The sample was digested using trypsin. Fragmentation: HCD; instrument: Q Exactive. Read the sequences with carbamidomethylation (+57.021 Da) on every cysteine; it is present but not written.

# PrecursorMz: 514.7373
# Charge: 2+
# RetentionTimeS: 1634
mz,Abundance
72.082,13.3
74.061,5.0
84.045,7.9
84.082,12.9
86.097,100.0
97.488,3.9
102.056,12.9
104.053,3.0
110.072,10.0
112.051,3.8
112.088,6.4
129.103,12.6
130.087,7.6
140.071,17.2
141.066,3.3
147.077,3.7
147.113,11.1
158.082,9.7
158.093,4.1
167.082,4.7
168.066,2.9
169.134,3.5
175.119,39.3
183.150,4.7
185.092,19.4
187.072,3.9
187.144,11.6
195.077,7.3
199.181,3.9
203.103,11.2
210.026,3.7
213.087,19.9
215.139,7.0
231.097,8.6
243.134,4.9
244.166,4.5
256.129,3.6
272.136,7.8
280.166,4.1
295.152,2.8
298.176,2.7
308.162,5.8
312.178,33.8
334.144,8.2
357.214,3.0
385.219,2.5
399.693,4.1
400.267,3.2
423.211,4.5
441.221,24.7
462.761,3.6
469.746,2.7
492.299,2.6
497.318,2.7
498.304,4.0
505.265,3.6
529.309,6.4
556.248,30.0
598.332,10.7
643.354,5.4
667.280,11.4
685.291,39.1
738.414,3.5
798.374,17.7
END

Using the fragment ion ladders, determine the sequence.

A neutral mass of 1027.460 Da follows from the precursor at m/z 514.7373 with charge 2+.

y ladder, starting at 19.018 for water plus a proton, read from the C-terminus:
y1 175.119: +156.101 = R
y2 312.178: +137.059 = H
y3 441.221: +129.043 = E
y4 556.248: +115.027 = D
y5 685.291: +129.043 = E
y6 798.374: +113.083 = L/I
The whole peptide (MH+) lies 230.09 above the last y ion, matching possibly E + T, or M + V (order not shown)

These singly charged ions give only part of the sequence: [230.09]LEDEHR. Each L may be isoleucine.

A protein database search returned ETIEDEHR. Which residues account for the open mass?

230.09 = ET (calculated 230.090)
Calculated mass 1027.457 Da; observed 1027.460 Da.

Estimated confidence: near certain
What each peak is:
ion	m/z
T immonium	74.061
E-H2O immonium	84.045
L/I immonium	86.097
a1	102.056
H immonium	110.072
R-NH3 immonium	112.088
y1-NH3	158.093
y1	175.119
internal TI-CO	187.144
a2	203.103
b2-H2O	213.087
internal TI	215.139
b2	231.097
internal IE	243.134
y2-NH3	295.152
y2	312.178
y5-H2O^2	334.144
y6^2	399.693
y3-H2O	423.211
y3	441.221
y4	556.248
y5-H2O	667.280
y5	685.291
y6	798.374